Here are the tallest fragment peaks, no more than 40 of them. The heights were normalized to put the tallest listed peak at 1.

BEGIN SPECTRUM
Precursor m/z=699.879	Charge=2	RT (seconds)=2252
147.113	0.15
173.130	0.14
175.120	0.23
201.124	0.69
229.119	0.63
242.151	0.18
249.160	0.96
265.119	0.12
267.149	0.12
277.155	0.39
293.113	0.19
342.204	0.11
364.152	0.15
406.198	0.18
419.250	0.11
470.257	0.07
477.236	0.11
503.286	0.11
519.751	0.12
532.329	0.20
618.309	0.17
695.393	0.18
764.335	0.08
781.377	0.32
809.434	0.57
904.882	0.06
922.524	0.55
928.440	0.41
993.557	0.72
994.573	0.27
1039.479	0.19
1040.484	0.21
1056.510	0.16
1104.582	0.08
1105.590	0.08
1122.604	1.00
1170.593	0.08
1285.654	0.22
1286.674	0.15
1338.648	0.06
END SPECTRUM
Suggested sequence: IYEALNYIMIR (prob. 99%)
Modifications: none | Theoretical neutral mass: 1397.7377 Da | Intensity explained: 57% | Cleavages seen: 8 of 10 | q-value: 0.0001
Ion assignments:
y1 175.12
y4 532.33
y5 695.39
y6 809.43
y7 922.52
y8 993.56
y9 1122.60
y10 1285.65
b2 277.16
b3 406.20
b4 477.24
y9-H2O 1104.58
a2 249.16
internal-YE-CO 265.12
internal-YE 293.11
internal-YEA 364.15
y9-H2O 13C 1105.59
Looks chimeric with: DLLQFYDNLEK/2 at m/z 699.35, with y1 147.11, b2 229.12, b3 342.20, y4 503.29, y5 618.31, y6 781.38, y7 928.44, y8 1056.51

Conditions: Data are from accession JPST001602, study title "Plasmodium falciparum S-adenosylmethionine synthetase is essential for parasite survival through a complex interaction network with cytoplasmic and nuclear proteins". Sample conditions: organism: Plasmodium falciparum; strain: NF54; extract: streptavidin pull-down of biotinylated proteins; method: nanoLC-MS/MS Orbitrap Exploris 480 DDA positive mode. Protease used: trypsin. These are HCD spectra.